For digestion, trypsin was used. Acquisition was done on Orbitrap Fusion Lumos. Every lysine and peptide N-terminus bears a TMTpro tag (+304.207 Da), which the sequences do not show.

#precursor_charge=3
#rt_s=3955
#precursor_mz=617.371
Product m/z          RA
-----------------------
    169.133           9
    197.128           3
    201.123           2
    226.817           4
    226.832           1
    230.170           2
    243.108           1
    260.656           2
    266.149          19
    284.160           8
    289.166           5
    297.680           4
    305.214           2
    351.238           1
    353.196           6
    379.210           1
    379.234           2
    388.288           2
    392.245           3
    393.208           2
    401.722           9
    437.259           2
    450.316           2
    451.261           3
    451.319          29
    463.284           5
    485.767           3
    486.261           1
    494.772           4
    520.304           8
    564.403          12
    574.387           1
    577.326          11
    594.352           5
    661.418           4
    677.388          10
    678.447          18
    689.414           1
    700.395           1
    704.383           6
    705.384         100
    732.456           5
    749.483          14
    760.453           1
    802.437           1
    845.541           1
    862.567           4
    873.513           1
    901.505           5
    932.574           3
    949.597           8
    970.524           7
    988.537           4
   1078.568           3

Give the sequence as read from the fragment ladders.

With m/z 617.371 and charge 3+, the precursor has a neutral mass of 1849.091 Da.

y series | from C-terminus | start H2O + H+ (19.018):
y1 451.319: +432.301 = K(+304.21)
y2 564.403: +113.084 = L/I
y3 678.447: +114.044 = N
y4 749.483: +71.036 = A
y5 862.567: +113.084 = L/I
y6 949.597: +87.030 = S
From the last y ion to the intact peptide (MH+): 900.50 = a gap (residues unknown)

Stepping through the b ions from the N-terminus, beginning from a proton (1.007):
b1 392.245: +391.238 = S with the terminal +304.21
b2 463.284: +71.039 = A
b3 520.304: +57.020 = G
b4 577.326: +57.022 = G
b5 705.384: +128.058 = Q
b6 802.437: +97.053 = P
b7 901.505: +99.068 = V
b8 988.537: +87.032 = S

matched_peptide = SAGGQPVSLANLK; calculated_mass = 1849.092 Da. These steps cannot tell L from I.

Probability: 99%
Fragment matches: {"169.133": "internal PV-CO", "197.128": "internal PV", "201.123": "internal SL", "243.108": "internal GGQ", "266.149": "internal PVS-H2O", "284.160": "internal PVS", "305.214": "cleaved tag", "392.245": "b1", "451.319": "y1", "463.284": "b2", "520.304": "b3", "564.403": "y2", "577.326": "b4", "661.418": "y3-NH3", "677.388": "a5", "678.447": "y3", "705.384": "b5", "732.456": "y4-NH3", "749.483": "y4", "802.437": "b6", "845.541": "y5-NH3", "862.567": "y5", "873.513": "a7", "901.505": "b7", "932.574": "y6-NH3", "949.597": "y6", "970.524": "b8-H2O", "988.537": "b8"}